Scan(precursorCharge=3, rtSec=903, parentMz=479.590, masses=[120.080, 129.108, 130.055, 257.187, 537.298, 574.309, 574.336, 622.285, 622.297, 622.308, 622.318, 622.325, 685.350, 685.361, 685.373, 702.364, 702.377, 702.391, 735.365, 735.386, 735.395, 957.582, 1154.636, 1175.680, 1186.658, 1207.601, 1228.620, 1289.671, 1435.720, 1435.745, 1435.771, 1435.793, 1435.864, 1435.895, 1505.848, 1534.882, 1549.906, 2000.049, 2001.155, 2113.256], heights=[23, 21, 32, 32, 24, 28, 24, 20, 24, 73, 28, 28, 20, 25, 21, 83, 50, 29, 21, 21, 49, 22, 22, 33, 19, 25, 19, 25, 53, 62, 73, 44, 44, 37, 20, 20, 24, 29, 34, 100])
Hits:
  FCKGSVIQKALGGE | probable, 90%
Chemical formula: C63H105N17O19S; Monoisotopic mass: 1435.7493 Da; Matched intensity: 20%; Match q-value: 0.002; Taxon: Bos taurus; Measured neutral mass: 1435.748 Da; Stretches of unproven order: F1-C2, K3-V6, K9-L11
Peak annotations:
m/z 120.080: immonium F
m/z 130.055: y1-H2O
m/z 574.309: y6
m/z 622.297: b6
m/z 685.350: y7-NH3
m/z 702.377: y7
m/z 735.386: b7
m/z 1175.680: b11
m/z 1186.658: y12
m/z 1289.671: b13

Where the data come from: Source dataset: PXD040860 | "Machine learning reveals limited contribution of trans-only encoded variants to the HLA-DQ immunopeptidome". The sample derives from Homo sapiens. Experimental condition: run type: fraction series; strain: IHW09013; material: HLA-homozygous B lymphoblastoid cells; medium: RPMI with 15% fetal bovine serum and sodium pyruvate; extract: HLA-DQ-bound peptides (SPVL3 antibody affinity eluate); fraction: RP-HPLC fraction 21. Measurement was carried out with no protease digestion. Instrument: TripleTOF 5600.